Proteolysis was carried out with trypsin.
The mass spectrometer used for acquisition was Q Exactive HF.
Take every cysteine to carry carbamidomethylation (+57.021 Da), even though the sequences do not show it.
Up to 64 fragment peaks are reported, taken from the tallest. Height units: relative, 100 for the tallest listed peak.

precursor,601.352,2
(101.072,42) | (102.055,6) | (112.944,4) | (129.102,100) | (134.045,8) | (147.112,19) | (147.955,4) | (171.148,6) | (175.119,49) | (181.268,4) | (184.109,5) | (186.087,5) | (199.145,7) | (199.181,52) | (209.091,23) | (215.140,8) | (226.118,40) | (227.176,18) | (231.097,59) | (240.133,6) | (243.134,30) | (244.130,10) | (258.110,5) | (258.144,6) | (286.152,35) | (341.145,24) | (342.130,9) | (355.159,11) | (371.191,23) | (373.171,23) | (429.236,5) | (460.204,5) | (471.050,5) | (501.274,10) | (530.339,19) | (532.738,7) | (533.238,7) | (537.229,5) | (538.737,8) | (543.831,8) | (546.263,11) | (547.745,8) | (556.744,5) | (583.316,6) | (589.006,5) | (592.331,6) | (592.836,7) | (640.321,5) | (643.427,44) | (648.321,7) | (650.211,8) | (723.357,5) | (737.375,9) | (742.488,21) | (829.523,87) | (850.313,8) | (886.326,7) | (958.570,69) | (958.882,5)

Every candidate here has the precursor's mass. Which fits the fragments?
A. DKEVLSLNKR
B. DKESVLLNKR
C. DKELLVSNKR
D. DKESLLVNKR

DKESVLLNKR, listed as B.

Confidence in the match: confident, 99%
Labelled peaks: y1 = 175.119 | y4 = 530.339 | y5 = 643.427 | y6 = 742.488 | y7 = 829.523 | y8 = 958.570 | y9^2 = 543.831 | b2 = 244.130 | b3 = 373.171 | b4 = 460.204 | b2-H2O = 226.118 | b3-H2O = 355.159 | p-NH3^2 = 592.836 | internal ESVL = 429.236 | imm E = 102.055